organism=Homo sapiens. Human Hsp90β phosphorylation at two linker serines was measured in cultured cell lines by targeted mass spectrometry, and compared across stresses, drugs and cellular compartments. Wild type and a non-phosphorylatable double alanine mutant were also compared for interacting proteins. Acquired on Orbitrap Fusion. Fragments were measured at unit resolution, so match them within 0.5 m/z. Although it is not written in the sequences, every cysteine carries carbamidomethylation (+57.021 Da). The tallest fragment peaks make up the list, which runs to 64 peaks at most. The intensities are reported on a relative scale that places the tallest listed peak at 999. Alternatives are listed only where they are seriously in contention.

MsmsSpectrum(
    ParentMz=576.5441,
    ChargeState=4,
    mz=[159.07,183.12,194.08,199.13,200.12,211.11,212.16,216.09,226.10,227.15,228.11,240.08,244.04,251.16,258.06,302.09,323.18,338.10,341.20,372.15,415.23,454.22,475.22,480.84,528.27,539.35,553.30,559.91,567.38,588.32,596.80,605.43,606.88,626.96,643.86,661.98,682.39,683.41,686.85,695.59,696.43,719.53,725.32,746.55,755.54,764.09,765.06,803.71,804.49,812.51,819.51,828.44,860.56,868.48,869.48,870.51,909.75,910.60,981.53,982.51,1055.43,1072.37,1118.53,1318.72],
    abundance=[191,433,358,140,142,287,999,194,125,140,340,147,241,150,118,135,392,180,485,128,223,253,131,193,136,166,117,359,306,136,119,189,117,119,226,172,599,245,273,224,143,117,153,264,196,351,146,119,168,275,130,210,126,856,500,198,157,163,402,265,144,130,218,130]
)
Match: LNEQYEHASIHLWDLLEGK(+8.01)
Estimated confidence: 0.99
Could also be: none
Elemental formula: C98[13C]6H155N25[15N]2O32
Explained intensity: 56%
Protein match: Caprin-1 (CAPRIN1, Q14444)
Species: Homo sapiens
Precursor neutral mass: 2302.147 Da
Residues the ladder does not order: L1-N2, E3-Y5, G18-K19
Fragment ions: {"212.16": "y2", "341.20": "y3", "454.22": "y4", "567.38": "y5", "682.39": "y6", "868.48": "y7", "981.53": "y8", "1118.53": "y9", "559.91": "y9(2+)", "1318.72": "y11", "695.59": "y12(2+)", "764.09": "y13(2+)", "828.44": "y14(2+)", "228.11": "b2", "1072.37": "b9", "661.98": "b11(2+)", "194.08": "y2-H2O", "323.18": "y3-H2O", "819.51": "y14-H2O(2+)", "211.11": "b2-NH3", "200.12": "a2", "159.07": "imm. W", "683.41": "y6 isotope", "869.48": "y7 isotope", "982.51": "y8 isotope"}